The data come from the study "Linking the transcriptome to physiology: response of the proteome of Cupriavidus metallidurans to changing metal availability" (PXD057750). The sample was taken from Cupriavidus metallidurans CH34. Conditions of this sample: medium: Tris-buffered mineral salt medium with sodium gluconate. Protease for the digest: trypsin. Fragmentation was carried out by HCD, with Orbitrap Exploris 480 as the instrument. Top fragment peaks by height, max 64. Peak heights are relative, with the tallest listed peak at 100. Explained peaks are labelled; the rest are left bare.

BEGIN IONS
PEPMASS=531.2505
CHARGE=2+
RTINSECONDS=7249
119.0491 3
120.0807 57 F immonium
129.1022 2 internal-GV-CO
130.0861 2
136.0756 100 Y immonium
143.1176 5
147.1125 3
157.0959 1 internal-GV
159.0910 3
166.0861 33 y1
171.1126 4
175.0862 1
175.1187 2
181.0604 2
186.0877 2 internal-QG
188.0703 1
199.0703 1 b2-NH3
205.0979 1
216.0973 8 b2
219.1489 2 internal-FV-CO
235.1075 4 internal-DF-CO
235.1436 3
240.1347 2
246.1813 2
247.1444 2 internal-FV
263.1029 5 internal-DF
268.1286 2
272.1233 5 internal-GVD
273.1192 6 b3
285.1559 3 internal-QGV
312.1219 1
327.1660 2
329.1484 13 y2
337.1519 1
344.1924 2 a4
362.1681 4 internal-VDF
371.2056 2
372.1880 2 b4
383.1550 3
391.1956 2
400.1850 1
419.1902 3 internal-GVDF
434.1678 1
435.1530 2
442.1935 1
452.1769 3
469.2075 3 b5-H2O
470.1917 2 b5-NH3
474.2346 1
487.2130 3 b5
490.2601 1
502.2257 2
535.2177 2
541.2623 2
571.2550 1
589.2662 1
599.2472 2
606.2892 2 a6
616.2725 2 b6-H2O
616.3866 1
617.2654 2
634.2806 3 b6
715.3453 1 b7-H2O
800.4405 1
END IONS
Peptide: SQGVDFVYF - 99%
Modified residues: none; Molecular formula: C51H68N10O15; Share of listed intensity explained: 79%; Bonds covered: 7 of 8; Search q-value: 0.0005; Species: Cupriavidus metallidurans; Observed mass: 1060.486 Da; Peptide ends: one end was not made by the enzyme; Order not fixed by the main ion series: S1-Q2